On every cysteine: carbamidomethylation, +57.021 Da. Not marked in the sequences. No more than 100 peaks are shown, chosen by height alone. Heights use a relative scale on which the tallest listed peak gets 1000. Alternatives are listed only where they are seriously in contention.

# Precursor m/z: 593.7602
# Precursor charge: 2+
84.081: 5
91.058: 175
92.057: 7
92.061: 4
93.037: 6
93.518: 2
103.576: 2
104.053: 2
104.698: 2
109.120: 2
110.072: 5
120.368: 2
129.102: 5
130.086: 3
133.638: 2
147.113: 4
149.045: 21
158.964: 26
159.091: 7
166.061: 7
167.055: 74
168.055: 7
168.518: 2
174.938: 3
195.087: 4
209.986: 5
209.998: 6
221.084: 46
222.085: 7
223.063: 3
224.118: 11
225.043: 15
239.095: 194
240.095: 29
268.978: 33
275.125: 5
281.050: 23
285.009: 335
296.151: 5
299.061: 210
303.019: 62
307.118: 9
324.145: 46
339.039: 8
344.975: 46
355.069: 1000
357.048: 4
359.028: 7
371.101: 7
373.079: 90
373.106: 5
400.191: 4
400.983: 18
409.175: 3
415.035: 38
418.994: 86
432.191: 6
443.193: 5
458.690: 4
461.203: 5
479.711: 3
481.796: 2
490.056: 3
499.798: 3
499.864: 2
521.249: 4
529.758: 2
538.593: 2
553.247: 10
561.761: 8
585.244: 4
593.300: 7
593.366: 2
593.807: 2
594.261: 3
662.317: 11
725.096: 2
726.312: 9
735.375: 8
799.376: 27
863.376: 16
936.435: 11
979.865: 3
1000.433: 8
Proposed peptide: WHHGIM(+15.99)M(+15.99)DK 60%
Precursor neutral mass: 1185.506 Da
Peak annotations: b2 = 324.15, y7-CH4SO = 799.38, y7 = 863.38, y6-CH4SO = 662.32, y8-CH4SO = 936.44, y6 = 726.31, y8 = 1000.43, parent-CH4SO^2 = 561.76, imm W = 159.09, y7^2 = 432.19, b3 = 461.20, imm K-NH3 = 84.08, b3-H2O = 443.19, a2 = 296.15, imm H = 110.07, y1-H2O = 129.10, y1 = 147.11, y7-CH4SO^2 = 400.19, parent-NH3^2 = 585.24, y1-NH3 = 130.09, y3 = 409.18, imm M = 104.05

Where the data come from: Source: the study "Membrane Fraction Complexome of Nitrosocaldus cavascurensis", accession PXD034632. organism=Candidatus Nitrosocaldus cavascurensis. Recorded for this sample: material: cell membrane fraction; medium: freshwater medium with 1 mM ammonium chloride and 1 mM pyruvate; setting: bioreactor batch culture at 68 °C, pH 7.0; extract: n-dodecyl-beta-D-maltoside solubilized membrane proteins, blue-native PAGE gel bands. The digesting enzyme was trypsin. The data come from Q Exactive HF. The software merged each recognised isotope cluster into one peak at charge 1.